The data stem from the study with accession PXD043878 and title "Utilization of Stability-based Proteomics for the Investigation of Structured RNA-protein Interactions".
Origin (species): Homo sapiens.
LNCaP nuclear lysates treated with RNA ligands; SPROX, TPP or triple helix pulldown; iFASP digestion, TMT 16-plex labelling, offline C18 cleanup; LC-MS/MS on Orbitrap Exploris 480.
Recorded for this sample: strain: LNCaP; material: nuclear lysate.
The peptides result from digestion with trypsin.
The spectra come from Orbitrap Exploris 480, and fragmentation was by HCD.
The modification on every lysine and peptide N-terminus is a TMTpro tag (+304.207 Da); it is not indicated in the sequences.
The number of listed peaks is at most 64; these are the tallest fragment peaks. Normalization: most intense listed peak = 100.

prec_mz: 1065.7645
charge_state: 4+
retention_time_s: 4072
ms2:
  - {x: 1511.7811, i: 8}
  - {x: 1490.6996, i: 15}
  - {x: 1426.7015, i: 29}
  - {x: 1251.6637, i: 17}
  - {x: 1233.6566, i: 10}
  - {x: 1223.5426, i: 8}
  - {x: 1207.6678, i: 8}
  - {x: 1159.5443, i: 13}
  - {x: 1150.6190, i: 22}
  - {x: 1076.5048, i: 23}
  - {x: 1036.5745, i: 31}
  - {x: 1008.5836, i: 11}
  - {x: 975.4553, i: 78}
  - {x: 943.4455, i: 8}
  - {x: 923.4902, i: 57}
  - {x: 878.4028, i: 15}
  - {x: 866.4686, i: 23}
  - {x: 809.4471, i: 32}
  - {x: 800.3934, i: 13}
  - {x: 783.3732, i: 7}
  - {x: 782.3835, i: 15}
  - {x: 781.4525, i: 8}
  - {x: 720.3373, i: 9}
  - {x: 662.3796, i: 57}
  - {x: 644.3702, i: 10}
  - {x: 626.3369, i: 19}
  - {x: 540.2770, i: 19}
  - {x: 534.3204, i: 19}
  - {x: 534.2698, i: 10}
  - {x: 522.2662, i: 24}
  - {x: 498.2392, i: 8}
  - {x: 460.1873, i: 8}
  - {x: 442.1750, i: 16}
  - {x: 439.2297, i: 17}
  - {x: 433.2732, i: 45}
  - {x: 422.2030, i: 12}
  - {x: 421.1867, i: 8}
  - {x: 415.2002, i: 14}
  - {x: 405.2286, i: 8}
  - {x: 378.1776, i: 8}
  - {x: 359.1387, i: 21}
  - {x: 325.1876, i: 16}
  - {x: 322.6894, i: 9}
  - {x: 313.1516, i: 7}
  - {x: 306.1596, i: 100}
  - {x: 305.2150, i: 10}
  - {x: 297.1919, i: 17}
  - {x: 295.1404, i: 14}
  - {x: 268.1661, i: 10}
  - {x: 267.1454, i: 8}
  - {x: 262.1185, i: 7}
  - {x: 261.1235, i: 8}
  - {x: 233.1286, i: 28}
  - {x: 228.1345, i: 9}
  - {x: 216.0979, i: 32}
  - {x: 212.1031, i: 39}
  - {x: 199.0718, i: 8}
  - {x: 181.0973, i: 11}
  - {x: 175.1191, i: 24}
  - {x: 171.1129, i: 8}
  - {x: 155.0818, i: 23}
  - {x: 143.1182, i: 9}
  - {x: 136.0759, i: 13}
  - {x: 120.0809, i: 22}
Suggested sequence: QTQFGGLNTPYPGGLNTPYPGGM(ox)TPGLM(ox)TPGTGELDMR
ID confidence: confident, 98%
Modified residues: oxidation on M23 and oxidation on M28 | Formula: C179[13C]7H288N46[15N]2O60S3 | Error: -0.2 ppm | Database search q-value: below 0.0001 | From protein: Pre-mRNA-processing factor 6 (PRPF6, O94906) | Taxon: Homo sapiens | Measured neutral mass: 4259.029 Da | Order taken from the database: P10-Y11, P12-T24, P25-L27, G31-T32, G33-E34
Identified fragments: 120.0809 [imm. F] | 136.0759 [imm. Y] | 143.1182 [internal GL-CO] | 155.0818 [internal PG] | 171.1129 [internal GL] | 175.1191 [y1+] | 212.1031 [internal PGG] | 216.0979 [internal NT] | 228.1345 [internal LN] | 233.1286 [internal PY-CO] | 261.1235 [internal PY] | 262.1185 [internal FGG] | 268.1661 [internal PGL] | 295.1404 [internal NTP-H2O] | 305.2150 [intact tag] | 306.1596 [y2+] | 313.1516 [internal NTP] | 325.1876 [internal PGGL] | 359.1387 [internal PGGM(ox)] | 415.2002 [internal PYPG] | 421.1867 [y3+] | 433.2732 [b1+] | 439.2297 [internal PGGLN] | 460.1873 [internal PGGM(ox)T] | 534.2698 [y4+] | 534.3204 [b2+] | 540.2770 [internal PGGLNT] | 644.3702 [b3-H2O+] | 662.3796 [b3+] | 720.3373 [y6+] | 781.4525 [a4+] | 809.4471 [b4+] | 866.4686 [b5+] | 878.4028 [y8+] | 923.4902 [b6+] | 975.4553 [y9+] | 1008.5836 [a7+] | 1036.5745 [b7+] | 1076.5048 [y10+] | 1150.6190 [b8+] | 1159.5443 [y11-CH4SO+] | 1223.5426 [y11+] | 1233.6566 [b9-H2O+] | 1251.6637 [b9+] | 1426.7015 [y14-CH4SO+] | 1490.6996 [y14+] | 1511.7811 [b11+]